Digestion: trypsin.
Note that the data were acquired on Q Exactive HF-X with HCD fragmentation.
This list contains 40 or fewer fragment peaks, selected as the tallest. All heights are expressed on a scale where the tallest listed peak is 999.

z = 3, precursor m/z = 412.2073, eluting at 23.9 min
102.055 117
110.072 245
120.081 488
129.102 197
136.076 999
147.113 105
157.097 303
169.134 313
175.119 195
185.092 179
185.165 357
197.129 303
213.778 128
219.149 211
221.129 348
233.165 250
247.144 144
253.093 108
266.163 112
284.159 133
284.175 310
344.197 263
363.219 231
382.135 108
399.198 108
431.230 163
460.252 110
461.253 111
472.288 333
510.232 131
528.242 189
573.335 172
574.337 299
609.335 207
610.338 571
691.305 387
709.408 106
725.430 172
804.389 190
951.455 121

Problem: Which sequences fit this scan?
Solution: {"SPVFIYEDHK": "99%"}

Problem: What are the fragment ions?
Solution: 147.113 y1 | 284.175 y2 | 399.198 y3 | 528.242 y4 | 691.305 y5 | 804.389 y6 | 185.092 b2 | 284.159 b3 | 431.230 b4 | 951.455 b8 | 129.102 y1-H2O | 266.163 y2-H2O | 510.232 y4-H2O | 157.097 a2 | 169.134 internal PV-CO | 197.129 internal PV | 219.149 internal VF-CO | 247.144 internal VF | 253.093 internal DH | 344.197 internal PVF | 382.135 internal EDH | 102.055 E immonium | 110.072 H immonium | 120.081 F immonium | 136.076 Y immonium

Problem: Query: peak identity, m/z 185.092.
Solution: It is b2 at m/z 185.092: the first 2 residues (SP), charge 1+.